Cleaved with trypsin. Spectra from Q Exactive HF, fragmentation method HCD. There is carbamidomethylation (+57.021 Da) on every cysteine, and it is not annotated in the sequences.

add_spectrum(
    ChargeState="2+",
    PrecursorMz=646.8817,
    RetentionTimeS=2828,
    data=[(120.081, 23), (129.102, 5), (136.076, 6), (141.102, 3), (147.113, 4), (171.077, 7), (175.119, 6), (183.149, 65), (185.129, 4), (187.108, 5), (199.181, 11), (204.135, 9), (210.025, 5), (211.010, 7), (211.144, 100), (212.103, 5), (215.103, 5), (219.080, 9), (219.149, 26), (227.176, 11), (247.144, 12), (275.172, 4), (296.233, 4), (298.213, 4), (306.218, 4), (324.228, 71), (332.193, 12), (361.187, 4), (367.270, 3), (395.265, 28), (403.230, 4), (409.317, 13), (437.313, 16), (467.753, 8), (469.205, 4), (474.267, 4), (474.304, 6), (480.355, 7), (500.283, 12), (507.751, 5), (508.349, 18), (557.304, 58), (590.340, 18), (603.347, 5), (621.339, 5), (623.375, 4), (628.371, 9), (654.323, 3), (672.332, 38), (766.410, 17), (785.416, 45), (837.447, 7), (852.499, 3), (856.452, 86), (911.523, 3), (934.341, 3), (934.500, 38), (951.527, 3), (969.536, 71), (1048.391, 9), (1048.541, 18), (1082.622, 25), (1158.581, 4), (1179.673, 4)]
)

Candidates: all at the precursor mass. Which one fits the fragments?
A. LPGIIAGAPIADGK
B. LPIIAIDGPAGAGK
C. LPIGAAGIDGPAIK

The answer is B. Count of matched b and y ions: 6 for A, 18 for B and 7 for C.

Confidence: firm, 99%
Fragment assignments: 129.102 (y1-H2O), 147.113 (y1), 183.149 (a2), 185.129 (int(IA)), 187.108 (y2-NH3), 199.181 (int(II-CO)), 204.135 (y2), 211.144 (b2), 227.176 (int(II)), 275.172 (y3), 296.233 (a3), 298.213 (int(IIA)), 306.218 (b3-H2O), 324.228 (b3), 332.193 (y4), 395.265 (int(PIIA)), 403.230 (y5), 409.317 (a4), 437.313 (b4), 480.355 (a5), 500.283 (y6), 508.349 (b5), 557.304 (y7), 590.340 (y13++), 623.375 (int(PIIAID)), 654.323 (y8-H2O), 672.332 (y8), 785.416 (y9), 856.452 (y10), 951.527 (y11-H2O), 969.536 (y11), 1082.622 (y12), 1179.673 (y13)
Probable co-eluting peptide: FVNPAYEVLSR [z=2] - 175.119 (y1), 247.144 (b2), 361.187 (b3), 474.304 (y4), 603.347 (y5), 766.410 (y6), 837.447 (y7), 934.500 (y8), 1048.541 (y9)